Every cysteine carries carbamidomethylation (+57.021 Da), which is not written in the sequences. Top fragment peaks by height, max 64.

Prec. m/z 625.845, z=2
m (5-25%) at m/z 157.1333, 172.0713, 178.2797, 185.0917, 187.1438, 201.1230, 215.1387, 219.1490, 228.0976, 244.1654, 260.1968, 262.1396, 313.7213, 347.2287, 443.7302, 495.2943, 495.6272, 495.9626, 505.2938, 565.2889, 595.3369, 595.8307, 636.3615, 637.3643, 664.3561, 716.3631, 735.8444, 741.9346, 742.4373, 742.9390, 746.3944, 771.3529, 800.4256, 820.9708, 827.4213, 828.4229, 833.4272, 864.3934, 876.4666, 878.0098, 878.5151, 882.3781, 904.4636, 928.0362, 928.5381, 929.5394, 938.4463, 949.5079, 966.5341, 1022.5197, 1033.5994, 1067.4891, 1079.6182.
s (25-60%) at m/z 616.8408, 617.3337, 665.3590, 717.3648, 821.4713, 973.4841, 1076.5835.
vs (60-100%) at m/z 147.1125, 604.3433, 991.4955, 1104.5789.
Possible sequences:
* [Carbamyl]-QLSRFASASIK	0.90
Modified residues: carbamylation on the N-terminus
Formula: C54H91N17O17
Calculated mass: 1249.6779 Da
Intensity explained: 41%
Bond coverage: 7 of 10
Neutral mass: 1249.675 Da
Assigned peaks:
- y1, 147.1125
- y2, 260.1968
- y3, 347.2287
- y5, 505.2938
- y9, 966.5341
- y10, 1079.6182
- b1, 172.0713
- b6, 746.3944
- b7, 833.4272
- b8, 904.4636
- b9, 991.4955
- b10, 1104.5789
- y9-NH3, 949.5079
- b8-H2O++, 443.7302
- b9-H2O, 973.4841
- a8, 876.4666
- a10, 1076.5835
- precursor-H2O++, 616.8408
- precursor-NH3++, 617.3337

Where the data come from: Species in the dataset: Homo sapiens and Mus musculus. Conditions of this sample: genotype: JMJD5 wild type. Digest: trypsin. The spectra come from Orbitrap Fusion Lumos, and fragmentation was by HCD.